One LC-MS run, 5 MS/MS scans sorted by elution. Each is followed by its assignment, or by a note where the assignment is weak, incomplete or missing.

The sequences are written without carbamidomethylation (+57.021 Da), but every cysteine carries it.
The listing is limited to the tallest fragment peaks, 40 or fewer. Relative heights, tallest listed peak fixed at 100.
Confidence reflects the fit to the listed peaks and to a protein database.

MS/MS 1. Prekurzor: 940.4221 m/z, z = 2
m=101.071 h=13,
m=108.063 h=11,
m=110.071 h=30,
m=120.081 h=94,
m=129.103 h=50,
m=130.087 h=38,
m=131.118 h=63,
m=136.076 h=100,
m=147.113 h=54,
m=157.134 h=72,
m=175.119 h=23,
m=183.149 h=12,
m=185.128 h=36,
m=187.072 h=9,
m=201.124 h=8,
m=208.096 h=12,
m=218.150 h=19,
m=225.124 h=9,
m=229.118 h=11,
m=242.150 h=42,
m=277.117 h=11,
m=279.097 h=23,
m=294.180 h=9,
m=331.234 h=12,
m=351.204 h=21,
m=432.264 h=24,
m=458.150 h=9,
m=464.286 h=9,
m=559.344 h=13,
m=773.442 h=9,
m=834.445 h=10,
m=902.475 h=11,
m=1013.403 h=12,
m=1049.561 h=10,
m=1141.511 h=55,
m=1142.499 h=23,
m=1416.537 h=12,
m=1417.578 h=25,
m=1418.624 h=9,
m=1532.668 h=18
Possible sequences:
- ALYDFEPENEGELGFK plus a sodium ion in place of a proton (+21.982 Da), site not determined [0.40]
- other [0.60]
Measured neutral mass: 1878.830 Da
Explained peaks: 120.081 imm(F), 129.103 y1-H2O, 130.087 y1-NH3, 136.076 imm(Y), 147.113 y1, 157.134 a2, 185.128 b2, 187.072 EG internal, 277.117 FE internal, 279.097 YD internal, 294.180 y2, 351.204 y3, 464.286 y4, 1141.511 y10, 1416.537 b12, 1532.668 y13

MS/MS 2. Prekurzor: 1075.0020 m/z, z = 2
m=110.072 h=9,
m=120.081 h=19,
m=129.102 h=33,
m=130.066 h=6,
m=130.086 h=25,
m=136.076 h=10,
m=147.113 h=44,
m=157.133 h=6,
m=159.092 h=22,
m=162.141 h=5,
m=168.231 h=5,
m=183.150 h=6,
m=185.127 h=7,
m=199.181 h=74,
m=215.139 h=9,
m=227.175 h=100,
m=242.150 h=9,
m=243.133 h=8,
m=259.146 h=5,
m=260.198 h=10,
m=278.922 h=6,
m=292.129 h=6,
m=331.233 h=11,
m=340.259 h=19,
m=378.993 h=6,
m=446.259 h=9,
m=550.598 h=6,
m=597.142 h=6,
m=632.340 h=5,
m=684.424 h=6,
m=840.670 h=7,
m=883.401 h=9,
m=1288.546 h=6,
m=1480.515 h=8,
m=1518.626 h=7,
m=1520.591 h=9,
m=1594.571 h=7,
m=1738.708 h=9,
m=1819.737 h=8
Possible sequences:
- LLLAGYDDFNCNVWDALK + a sodium ion in place of a proton (+21.982 Da) (site open) [0.90]
Measured neutral mass: 2147.989 Da
Explained peaks: 120.081 imm(F), 129.102 y1-H2O, 130.086 y1-NH3, 136.076 imm(Y), 147.113 y1, 157.133 LA-CO internal, 159.092 imm(W), 185.127 LA internal, 199.181 a2, 227.175 b2, 242.150 LAG internal, 260.198 y2, 292.129 AGY internal, 331.233 y3, 340.259 b3, 446.259 y4, 632.340 y5, 1518.626 y12, 1738.708 y14

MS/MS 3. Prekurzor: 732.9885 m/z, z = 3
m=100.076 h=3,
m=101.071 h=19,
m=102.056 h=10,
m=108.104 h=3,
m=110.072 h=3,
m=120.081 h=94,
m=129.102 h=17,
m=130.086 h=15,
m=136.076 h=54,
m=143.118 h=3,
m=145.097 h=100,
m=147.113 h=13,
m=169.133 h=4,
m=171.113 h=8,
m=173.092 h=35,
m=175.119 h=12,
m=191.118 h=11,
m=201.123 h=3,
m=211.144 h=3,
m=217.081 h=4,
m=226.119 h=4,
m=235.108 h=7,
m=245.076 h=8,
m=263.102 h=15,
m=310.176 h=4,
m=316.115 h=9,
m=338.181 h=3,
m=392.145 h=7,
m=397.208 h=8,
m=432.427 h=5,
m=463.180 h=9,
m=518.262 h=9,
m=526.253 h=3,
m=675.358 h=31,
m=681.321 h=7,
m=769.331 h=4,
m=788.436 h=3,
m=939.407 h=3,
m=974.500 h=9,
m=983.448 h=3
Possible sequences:
- TAFDEAIAELDTLNEESYK and a calcium ion in place of two protons (+37.947 Da), position not fixed by the fragments [0.40]
- other [0.60]
Measured neutral mass: 2195.944 Da
Explained peaks: 102.056 imm(E), 120.081 imm(F), 129.102 y1-H2O, 130.086 y1-NH3, 136.076 imm(Y), 145.097 a2, 147.113 y1, 173.092 b2, 217.081 DT internal, 235.108 FD-CO internal, 263.102 FD internal, 310.176 y2, 397.208 y3, 526.253 y4, 769.331 y6, 939.407 y16 2+

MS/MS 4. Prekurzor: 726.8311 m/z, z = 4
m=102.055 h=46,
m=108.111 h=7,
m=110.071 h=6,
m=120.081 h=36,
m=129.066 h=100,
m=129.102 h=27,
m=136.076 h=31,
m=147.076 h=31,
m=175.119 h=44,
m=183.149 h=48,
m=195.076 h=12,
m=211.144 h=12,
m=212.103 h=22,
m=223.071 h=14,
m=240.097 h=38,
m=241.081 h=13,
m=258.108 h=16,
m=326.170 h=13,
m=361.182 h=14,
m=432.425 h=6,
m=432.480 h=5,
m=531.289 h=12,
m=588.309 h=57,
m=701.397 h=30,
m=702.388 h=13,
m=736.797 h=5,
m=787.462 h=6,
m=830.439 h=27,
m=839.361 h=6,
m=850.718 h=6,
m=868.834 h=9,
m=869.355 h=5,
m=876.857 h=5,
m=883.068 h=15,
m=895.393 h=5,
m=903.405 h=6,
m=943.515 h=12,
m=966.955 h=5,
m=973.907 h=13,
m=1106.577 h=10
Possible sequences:
- EQPLDEEMKEAFQNAYLELGGLGER with a calcium ion in place of two protons (+37.947 Da) (unlocalised) [0.40]
- other [0.60]
Measured neutral mass: 2903.295 Da
Explained peaks: 102.055 a1, 120.081 imm(F), 136.076 imm(Y), 175.119 y1, 183.149 PL-CO internal, 211.144 PL internal, 240.097 b2-H2O, 241.081 b2-NH3, 258.108 b2, 326.170 PLD internal, 361.182 y3, 531.289 y5, 588.309 y6, 701.397 y7, 830.439 y8, 850.718 y22 3+, 883.068 y23 3+, 943.515 y9, 966.955 y17 2+, 1106.577 y10

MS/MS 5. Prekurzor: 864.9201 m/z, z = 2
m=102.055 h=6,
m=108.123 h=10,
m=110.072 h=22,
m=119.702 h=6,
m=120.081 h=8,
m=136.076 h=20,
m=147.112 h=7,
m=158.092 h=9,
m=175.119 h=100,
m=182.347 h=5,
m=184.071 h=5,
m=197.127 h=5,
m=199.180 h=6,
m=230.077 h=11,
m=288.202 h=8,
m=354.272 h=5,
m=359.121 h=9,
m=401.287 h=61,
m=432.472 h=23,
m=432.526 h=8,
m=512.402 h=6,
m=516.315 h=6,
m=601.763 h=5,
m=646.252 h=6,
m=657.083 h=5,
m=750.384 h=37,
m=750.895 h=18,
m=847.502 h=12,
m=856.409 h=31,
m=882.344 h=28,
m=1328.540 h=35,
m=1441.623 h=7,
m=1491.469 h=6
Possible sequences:
- NDEVSSLDAFLDLIR + a sodium ion in place of a proton (+21.982 Da) (site open) [0.90]
Measured neutral mass: 1727.826 Da
Explained peaks: 102.055 imm(E), 120.081 imm(F), 158.092 y1-NH3, 175.119 y1, 230.077 b2, 288.202 y2, 359.121 b3, 401.287 y3, 516.315 y4, 750.384 y13 2+, 847.502 y7, 856.409 parent-NH3 2+, 882.344 b8, 1328.540 b12, 1441.623 b13

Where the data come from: The sample was obtained from Mus musculus. The study asks which hippocampal proteins change during kainate-induced epileptogenesis in mice, and how two putative antiepileptogenic drugs (PSD95BP and the iNOS inhibitor 1400W) modify these changes. Mice received kainic acid or water (control), then PSD95BP, 1400W or vehicle, with n=4 per group. Hippocampi were collected 7 days after status epilepticus for label-free proteomics. Hippocampi homogenised in 25 mM ammonium bicarbonate, digested in-solution with trypsin, and analysed by label-free LC-MS/MS on a Q Exactive. Sample conditions: strain: C57BL/6J; material: hippocampus; time: 7 days after status epilepticus induction. Peptides were produced with trypsin as the protease. MS/MS acquired on Q Exactive.